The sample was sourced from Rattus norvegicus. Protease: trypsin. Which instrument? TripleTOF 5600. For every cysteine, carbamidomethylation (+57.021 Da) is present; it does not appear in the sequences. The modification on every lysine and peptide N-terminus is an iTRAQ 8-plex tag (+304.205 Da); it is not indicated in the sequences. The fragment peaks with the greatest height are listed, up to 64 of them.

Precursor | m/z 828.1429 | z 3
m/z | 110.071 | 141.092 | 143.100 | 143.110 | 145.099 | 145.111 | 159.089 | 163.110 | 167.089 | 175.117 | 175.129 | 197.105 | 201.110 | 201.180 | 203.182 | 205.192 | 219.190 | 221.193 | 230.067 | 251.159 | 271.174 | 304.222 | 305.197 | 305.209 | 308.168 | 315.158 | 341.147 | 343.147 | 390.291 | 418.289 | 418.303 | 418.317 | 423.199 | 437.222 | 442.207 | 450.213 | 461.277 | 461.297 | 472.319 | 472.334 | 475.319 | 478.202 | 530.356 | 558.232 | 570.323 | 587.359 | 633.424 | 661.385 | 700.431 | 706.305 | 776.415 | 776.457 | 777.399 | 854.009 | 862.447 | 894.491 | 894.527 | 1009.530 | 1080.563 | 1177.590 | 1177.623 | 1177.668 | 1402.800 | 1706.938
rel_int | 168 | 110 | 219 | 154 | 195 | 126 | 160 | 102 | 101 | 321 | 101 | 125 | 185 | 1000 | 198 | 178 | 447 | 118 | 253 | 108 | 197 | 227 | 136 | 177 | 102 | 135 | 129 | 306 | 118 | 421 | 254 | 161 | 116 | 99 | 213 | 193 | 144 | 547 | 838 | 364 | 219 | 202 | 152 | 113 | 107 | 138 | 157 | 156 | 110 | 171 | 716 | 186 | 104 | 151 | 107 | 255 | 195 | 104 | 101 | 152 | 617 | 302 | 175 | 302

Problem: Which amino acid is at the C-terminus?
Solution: R, arginine.

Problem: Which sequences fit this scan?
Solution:
* LGWDPKPGEGHLDALLR, 99%

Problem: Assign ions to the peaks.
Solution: imm H at 110.071, imm W at 159.089, y1 at 175.117, y2-NH3 at 271.174, tag ion at 305.209, int(GHL) at 308.168, b1 at 418.303, y4 at 472.319, b2 at 475.319, int(PGEGH) at 478.202, y5-NH3 at 570.323, y5 at 587.359, b3 at 661.385, y6 at 700.431, b4 at 776.415, y13²⁺ at 854.009, y8 at 894.527, y10 at 1080.563, y11 at 1177.623, b7 at 1402.800

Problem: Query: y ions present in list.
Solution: y1, y4, y5, y6, y8, y10, y11 and y13.